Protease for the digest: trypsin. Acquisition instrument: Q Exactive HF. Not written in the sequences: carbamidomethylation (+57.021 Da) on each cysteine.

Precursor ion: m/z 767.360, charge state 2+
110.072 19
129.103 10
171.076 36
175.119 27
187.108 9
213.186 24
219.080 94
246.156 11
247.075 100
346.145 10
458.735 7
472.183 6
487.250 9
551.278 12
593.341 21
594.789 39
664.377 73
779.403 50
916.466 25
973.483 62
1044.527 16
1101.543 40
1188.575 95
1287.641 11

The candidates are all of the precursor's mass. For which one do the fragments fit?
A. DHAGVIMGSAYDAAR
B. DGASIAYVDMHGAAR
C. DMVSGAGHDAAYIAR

Answer: C

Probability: 99%
Annotation:
y1	175.119
y2	246.156
y5	593.341
y6	664.377
y7	779.403
y8	916.466
y8++	458.735
y9	973.483
y9++	487.250
y10	1044.527
y11	1101.543
y11++	551.278
y12	1188.575
y12++	594.789
y13	1287.641
b2	247.075
b3	346.145
b5-H2O	472.183
a2	219.080
int(VS)	187.108
immonium H	110.072